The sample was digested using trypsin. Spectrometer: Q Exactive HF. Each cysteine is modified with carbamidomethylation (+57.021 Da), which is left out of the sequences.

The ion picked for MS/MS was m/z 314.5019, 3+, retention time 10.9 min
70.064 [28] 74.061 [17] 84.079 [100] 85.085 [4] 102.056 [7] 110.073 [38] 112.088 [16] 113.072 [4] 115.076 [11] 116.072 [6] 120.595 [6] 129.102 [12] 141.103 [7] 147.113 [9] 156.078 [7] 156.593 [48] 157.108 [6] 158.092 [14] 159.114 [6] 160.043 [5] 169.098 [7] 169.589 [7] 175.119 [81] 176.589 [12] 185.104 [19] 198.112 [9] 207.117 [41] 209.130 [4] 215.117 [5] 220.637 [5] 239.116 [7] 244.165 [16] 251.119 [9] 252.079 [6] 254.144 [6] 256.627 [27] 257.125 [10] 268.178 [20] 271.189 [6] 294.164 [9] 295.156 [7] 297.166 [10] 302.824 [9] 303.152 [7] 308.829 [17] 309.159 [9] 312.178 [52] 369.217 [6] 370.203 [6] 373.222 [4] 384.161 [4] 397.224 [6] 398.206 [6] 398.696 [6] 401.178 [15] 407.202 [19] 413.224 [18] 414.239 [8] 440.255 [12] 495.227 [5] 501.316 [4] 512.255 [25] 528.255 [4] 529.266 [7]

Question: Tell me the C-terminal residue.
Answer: Residue: arginine (R).

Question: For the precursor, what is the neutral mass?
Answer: It comes to 940.484 Da, via (m/z − 1.00728) × 3.

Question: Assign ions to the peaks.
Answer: 175.119 y1; 312.178 y2; 156.593 y2²⁺; 413.224 y3; 207.117 y3²⁺; 528.255 y4; 407.202 y6²⁺; 157.108 y1-H2O; 158.092 y1-NH3; 198.112 y3-H2O²⁺; 268.178 b2-NH3; 397.224 b3-NH3; 256.627 b4-NH3²⁺; 308.829 parent-NH3³⁺; 239.116 int(TH); 401.178 int(RED); 74.061 immonium T; 102.056 immonium E; 110.073 immonium H; 112.088 immonium R-NH3

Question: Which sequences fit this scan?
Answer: KREDTHR
How sure: 99%
Alternative assignments: none in contention